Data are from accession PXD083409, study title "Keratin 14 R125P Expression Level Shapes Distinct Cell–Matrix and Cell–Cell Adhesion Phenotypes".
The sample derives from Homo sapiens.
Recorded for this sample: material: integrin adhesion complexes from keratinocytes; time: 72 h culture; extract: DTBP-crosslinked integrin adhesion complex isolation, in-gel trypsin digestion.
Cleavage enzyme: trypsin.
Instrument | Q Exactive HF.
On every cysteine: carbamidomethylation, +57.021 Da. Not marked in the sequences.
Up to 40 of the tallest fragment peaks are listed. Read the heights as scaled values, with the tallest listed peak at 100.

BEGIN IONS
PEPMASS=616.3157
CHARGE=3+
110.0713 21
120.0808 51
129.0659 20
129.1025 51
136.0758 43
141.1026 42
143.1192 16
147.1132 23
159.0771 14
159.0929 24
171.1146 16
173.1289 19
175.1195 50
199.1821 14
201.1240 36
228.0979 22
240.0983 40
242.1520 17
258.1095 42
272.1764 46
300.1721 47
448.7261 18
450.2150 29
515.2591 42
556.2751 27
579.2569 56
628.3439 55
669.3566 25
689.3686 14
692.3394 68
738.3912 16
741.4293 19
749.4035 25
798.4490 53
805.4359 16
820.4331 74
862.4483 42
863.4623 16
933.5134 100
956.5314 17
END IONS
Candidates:
1. [Acetyl]-SQLQGLSASAGLLEQM[Oxidation]R [85%]
2. something else [15%]
Modified residues: acetylation on the N-terminus and oxidation on M16 | Elemental formula: C76H131N23O28S | Calculated monoisotopic mass: 1845.9255 Da | Mass error: -0.1 ppm | Explained intensity: 41% | Cleavages seen: 8 of 16 | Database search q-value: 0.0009 | Protein: Laminin subunit alpha-3 (LAMA3, Q16787) | Location: 1845-1861 | Protein's organism: Homo sapiens | Observed mass: 1845.925 Da
Assignments: {"175.12": "y1", "240.10": "b2-H2O", "242.15": "internal AGL", "258.11": "b2", "450.22": "y3", "515.26": "y4-CH4SO", "556.28": "b5", "579.26": "y4", "628.34": "y5-CH4SO", "669.36": "b6", "692.34": "y5", "741.43": "y6-CH4SO", "798.45": "y7-CH4SO", "862.45": "y7"}